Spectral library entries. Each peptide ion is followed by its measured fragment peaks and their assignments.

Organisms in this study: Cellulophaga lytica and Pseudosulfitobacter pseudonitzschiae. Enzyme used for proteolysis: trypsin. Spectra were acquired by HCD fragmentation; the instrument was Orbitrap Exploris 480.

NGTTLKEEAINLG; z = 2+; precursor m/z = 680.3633
129.102	298	?
147.113	70	?
172.072	138	b(2)
175.120	182	?
183.113	95	?
189.124	368	y(2)
199.181	415	?
200.140	399	internal IN-CO
227.176	191	?
228.135	557	internal IN
261.156	111	?
273.120	126	b(3)
284.125	78	?
286.140	95	y(3)-NH3
303.167	119	y(3)
356.157	113	b(4)-H2O
356.218	111	?
383.196	70	?
458.224	75	internal KEEA
463.737	95	b(9)-H2O++
464.229	69	b(9)-NH3++
469.240	96	b(5)-H2O
472.738	180	b(9)++
568.788	97	?
571.311	246	?
577.297	168	b(11)-H2O++
586.303	69	b(11)++
636.351	73	?
642.841	144	b(12)++
663.345	106	?
672.373	106	?
685.353	124	?
744.392	89	b(7)
763.398	109	?
763.895	181	?
789.429	120	?
791.907	145	?
792.405	369	?
798.445	114	?
841.437	78	?
841.944	198	?
856.432	86	?
873.438	268	b(8)
874.466	69	?
897.462	119	?
899.481	153	?
902.515	204	?
906.463	306	?
926.465	109	b(9)-H2O
927.446	144	b(9)-NH3
944.470	999	b(9)
973.584	84	?
1001.578	227	?
1039.543	90	b(10)-H2O
1040.530	79	b(10)-NH3
1057.553	630	b(10)
1070.585	74	?
1100.648	169	?
1101.549	187	?
1102.543	211	?
1154.573	128	b(11)-NH3
1171.598	495	b(11)
1200.613	97	?
1201.616	123	?
Confidence in the match: secure

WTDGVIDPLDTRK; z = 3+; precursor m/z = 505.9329
101.071	170	?
120.081	456	?
129.102	136	y(1)-H2O
130.065	193	?
132.081	131	?
136.075	95	?
147.113	41	y(1)
159.092	454	W immonium
170.060	113	?
170.097	51	?
175.120	60	?
183.149	85	?
200.140	96	?
215.118	52	?
229.118	83	?
233.165	641	?
244.131	47	?
247.109	55	?
260.141	60	a(2)
261.161	172	?
271.107	78	?
272.124	174	internal DGV
274.102	91	internal TDG
276.135	125	?
288.136	66	b(2)
288.203	516	?
345.178	88	?
357.251	68	?
365.216	763	y(6)++
367.185	185	?
373.173	83	internal TDGV
376.191	46	?
389.220	71	?
404.262	280	y(3)
422.729	107	y(7)++
441.213	47	?
443.156	66	?
460.253	266	?
477.775	45	?
479.275	77	y(8)++
500.251	47	precursor-NH3+++
514.231	126	?
519.289	322	y(4)
531.257	43	a(5)
542.222	125	?
551.309	46	?
557.316	78	y(10)++
559.253	52	b(5)
601.335	88	?
614.832	69	y(11)++
623.315	695	?
632.374	180	y(5)
665.356	63	y(12)++
685.432	44	?
712.389	41	?
716.341	41	?
729.426	794	y(6)
733.371	95	?
734.349	308	?
751.374	999	?
784.499	119	?
844.457	259	y(7)
898.442	263	?
957.536	188	y(8)
Confidence in the match: secure

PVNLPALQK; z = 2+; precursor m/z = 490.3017
101.071	48	Q immonium
129.102	83	y(1)-H2O
130.086	49	y(1)-NH3
147.113	90	y(1)
169.097	51	internal PA
169.133	988	a(2)
197.129	354	b(2)
200.140	43	internal NL-CO
214.119	40	internal VN
228.134	36	internal NL
239.151	15	?
240.134	31	?
242.150	28	internal LQ
257.161	63	y(2)-H2O
258.145	102	y(2)-NH3
275.172	110	y(2)
282.181	87	internal LPA
299.208	28	?
311.171	473	b(3)
325.188	23	internal NLP
327.203	13	internal VNL
365.218	14	?
379.197	14	?
382.245	22	?
388.256	103	y(3)
395.264	14	internal LPAL
396.270	94	?
407.231	18	b(4)-NH3
410.240	159	internal PALQ
411.238	26	?
424.256	143	b(4)
428.251	32	?
459.293	47	y(4)
481.312	20	?
481.788	37	precursor-NH3++
492.280	21	?
495.288	13	?
509.307	54	?
521.307	20	b(5)
523.325	18	?
538.334	38	?
539.320	58	y(5)-NH3
556.346	999	y(5)
564.353	16	a(6)
575.320	30	b(6)-NH3
592.345	111	b(6)
608.379	24	?
637.370	34	?
669.430	204	y(6)
677.437	25	a(7)
679.412	17	?
688.402	18	b(7)-NH3
705.432	59	b(7)
728.420	20	?
736.432	15	?
766.447	101	y(7)-NH3
783.334	17	?
783.473	912	y(7)
794.441	55	?
833.485	17	b(8)
865.518	32	y(8)-NH3
882.541	367	y(8)
892.521	14	?
893.511	42	?
Confidence in the match: secure

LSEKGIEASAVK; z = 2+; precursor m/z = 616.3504
102.055	61	E immonium
110.071	39	?
129.102	512	y(1)-H2O
130.086	111	y(1)-NH3
136.076	47	?
143.118	230	internal GI-CO
147.113	261	y(1)
171.113	264	internal GI
173.129	69	a(2)
175.119	56	?
183.113	42	b(2)-H2O
201.124	119	b(2)
217.082	44	internal SE
240.134	138	internal EK-H2O
244.094	48	?
246.181	96	y(2)
258.146	60	internal EK
270.182	54	?
312.155	92	b(3)-H2O
314.146	47	?
317.218	40	y(3)
345.178	40	internal SEK
375.198	38	?
386.221	38	?
404.253	50	y(4)
441.169	37	?
449.236	51	b(9)-H2O++
451.769	267	y(9)++
475.290	104	y(5)
504.242	48	?
507.288	84	y(10)-H2O++
515.280	48	b(5)
515.766	44	?
516.289	113	y(10)++
559.807	383	y(11)++
564.802	80	?
573.284	39	?
598.344	52	?
598.829	39	?
604.331	117	y(6)
607.346	254	precursor-H2O++
619.397	49	?
633.282	99	?
717.423	89	y(7)
718.460	71	?
719.474	64	?
744.319	61	?
756.423	59	y(8)-H2O
757.402	72	b(7)
761.338	122	?
774.428	999	y(8)
817.533	119	?
818.539	158	?
828.460	46	b(8)
874.432	88	?
902.534	188	y(9)
961.460	290	?
968.498	54	b(10)-H2O
986.514	167	b(10)
987.547	67	?
1031.570	105	y(10)
1060.527	156	?
1085.581	88	b(11)
1118.595	48	y(11)
Confidence in the match: secure